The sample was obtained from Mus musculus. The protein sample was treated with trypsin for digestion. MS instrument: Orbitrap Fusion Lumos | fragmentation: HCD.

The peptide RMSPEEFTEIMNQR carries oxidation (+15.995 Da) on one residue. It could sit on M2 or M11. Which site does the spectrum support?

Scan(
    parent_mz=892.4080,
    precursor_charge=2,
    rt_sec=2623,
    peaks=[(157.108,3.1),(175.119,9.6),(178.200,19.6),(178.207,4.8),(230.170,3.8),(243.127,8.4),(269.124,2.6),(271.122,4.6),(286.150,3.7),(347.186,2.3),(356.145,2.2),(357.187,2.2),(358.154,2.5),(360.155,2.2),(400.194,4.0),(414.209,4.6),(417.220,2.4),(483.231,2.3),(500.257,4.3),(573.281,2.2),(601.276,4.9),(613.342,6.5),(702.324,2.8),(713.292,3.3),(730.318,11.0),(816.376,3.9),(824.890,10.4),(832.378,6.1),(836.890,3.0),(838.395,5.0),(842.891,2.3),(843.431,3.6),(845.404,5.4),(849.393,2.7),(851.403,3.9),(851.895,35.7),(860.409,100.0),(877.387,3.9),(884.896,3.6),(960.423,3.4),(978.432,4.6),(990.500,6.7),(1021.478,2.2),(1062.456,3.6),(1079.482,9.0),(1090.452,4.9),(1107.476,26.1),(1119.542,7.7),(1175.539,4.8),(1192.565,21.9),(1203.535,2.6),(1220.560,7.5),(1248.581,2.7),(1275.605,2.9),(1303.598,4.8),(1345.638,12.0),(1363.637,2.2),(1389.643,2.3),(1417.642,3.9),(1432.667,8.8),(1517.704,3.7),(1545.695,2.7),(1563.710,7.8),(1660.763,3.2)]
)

With the modification on M11 there is a fit to b6 at 730.318, b9 at 1107.476 and b10 at 1220.560; with it on M2 there is not. The peptide is RMSPEEFTEIM[Oxidation]NQR; the site is M11.

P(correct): 0.99
Ion assignments: 175.119 -> y1 | 417.220 -> y3 | 601.276 -> b5 | 730.318 -> b6 | 877.387 -> b7 | 978.432 -> b8 | 1107.476 -> b9 | 1220.560 -> b10 | 157.108 -> y1-18 | 286.150 -> y2-17 | 400.194 -> y3-17 | 500.257 -> y4-64 | 613.342 -> y5-64 | 843.431 -> y7-64 | 990.500 -> y8-64 | 1119.542 -> y9-64 | 1248.581 -> y10-64 | 1345.638 -> y11-64 | 1432.667 -> y12-64 | 1563.710 -> y13-64 | 271.122 -> b2-17 | 358.154 -> b3-17 | 713.292 -> b6-17 | 960.423 -> b8-18 | 1090.452 -> b9-17 | 1203.535 -> b10-17 | 1303.598 -> b11-64 | 1417.642 -> b12-64 | 1545.695 -> b13-64 | 347.186 -> a3 | 573.281 -> a5 | 702.324 -> a6 | 849.393 -> a7 | 1079.482 -> a9 | 1192.565 -> a10 | 860.409 -> precursor-64(2+) | 356.145 -> internal PEE